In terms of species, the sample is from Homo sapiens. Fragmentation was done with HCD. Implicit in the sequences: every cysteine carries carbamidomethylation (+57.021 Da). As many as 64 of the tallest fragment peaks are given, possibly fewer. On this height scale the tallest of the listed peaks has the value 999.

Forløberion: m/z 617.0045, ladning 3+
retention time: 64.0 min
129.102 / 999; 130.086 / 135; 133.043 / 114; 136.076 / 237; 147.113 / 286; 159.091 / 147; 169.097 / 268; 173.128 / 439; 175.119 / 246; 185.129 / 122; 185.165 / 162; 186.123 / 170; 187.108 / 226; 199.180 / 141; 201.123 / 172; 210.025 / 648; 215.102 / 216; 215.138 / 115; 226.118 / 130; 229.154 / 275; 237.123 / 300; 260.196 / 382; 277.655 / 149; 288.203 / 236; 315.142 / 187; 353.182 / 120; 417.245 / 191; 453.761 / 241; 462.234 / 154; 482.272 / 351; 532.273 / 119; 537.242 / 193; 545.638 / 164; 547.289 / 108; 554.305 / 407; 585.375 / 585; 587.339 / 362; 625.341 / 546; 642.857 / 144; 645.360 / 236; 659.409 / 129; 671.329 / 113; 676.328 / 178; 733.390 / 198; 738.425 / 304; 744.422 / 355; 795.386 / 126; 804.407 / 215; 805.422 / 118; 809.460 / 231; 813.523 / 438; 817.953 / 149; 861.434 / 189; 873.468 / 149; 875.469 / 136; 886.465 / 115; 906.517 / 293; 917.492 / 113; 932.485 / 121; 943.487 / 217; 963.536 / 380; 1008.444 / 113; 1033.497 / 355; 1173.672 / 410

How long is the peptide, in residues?
It has 17 residues.

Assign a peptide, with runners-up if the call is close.
VDFGKEPLGPALAHELR
Conf.: 99%
Alternative assignments: none in contention

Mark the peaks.
625.34 y5; 1173.67 y11; 554.31 y4; 963.54 y9; 587.34 y11^2; 744.42 y14^2; 482.27 y9^2; 738.43 y6; 906.52 y8; 175.12 y1; 453.76 y8^2; 288.20 y2; 809.46 y7; 187.11 a2; 943.49 b9; 215.10 b2; 417.25 y3; 676.33 b6; 545.64 y15^3; 462.23 int FGKE; 277.66 y4^2; 817.95 y15^2; 642.86 y12-H2O^2; 875.47 y16^2; 226.12 int GPA; 886.47 b8; 547.29 b5